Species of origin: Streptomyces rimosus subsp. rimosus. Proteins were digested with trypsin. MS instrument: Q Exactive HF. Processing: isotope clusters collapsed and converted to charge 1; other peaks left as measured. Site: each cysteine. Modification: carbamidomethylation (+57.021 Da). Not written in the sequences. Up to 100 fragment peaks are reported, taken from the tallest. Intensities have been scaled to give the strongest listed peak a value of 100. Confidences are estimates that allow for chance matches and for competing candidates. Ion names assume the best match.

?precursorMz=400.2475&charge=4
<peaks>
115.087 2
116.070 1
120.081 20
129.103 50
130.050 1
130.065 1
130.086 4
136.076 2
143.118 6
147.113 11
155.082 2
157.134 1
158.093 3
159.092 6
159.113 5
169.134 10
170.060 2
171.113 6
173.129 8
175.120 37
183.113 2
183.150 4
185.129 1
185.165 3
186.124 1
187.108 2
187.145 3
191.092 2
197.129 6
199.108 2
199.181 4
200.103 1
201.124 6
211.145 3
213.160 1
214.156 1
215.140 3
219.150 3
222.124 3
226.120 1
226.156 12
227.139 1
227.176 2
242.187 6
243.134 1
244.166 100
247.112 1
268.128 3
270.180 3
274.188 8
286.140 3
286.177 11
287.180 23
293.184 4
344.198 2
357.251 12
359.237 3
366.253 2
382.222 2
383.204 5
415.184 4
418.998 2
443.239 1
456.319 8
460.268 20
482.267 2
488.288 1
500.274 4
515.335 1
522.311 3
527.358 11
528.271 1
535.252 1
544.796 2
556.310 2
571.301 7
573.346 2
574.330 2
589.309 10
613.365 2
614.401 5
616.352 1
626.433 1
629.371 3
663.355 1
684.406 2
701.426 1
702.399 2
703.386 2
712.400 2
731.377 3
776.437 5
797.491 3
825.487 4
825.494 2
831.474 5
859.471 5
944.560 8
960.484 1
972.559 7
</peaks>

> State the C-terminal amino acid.
Residue: lysine (K).

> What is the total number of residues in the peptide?
Peptide length = 15 residues.

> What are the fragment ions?
y1 at 147.113 | y2 at 244.166 | y3 at 357.251 | y4 at 456.319 | y5 at 527.358 | y6 at 626.433 | b2 at 242.187 | b6 at 629.371 | b8 at 825.487 | b9 at 972.559 | y1-18 at 129.103 | y1-17 at 130.086 | y2-18 at 226.156 | y2-17 at 227.139 | a8 at 797.491 | a9 at 944.560 | internal PVF at 344.198 | Imm-F at 120.081

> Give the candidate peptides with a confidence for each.
IKDSGKPVFVAVLPK (99%)

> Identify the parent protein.
DUF5129 domain-containing protein (SRIMR7_04930, A0ABY3YVE8), residues 82 to 96.

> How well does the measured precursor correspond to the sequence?
The m/z should be 400.2474 in theory, so the error is +0.4 ppm.

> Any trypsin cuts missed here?
n = 1; after K2.

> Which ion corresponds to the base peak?
The m/z 244.166 peak is y2, meaning the last 2 residues (PK), charge 1+.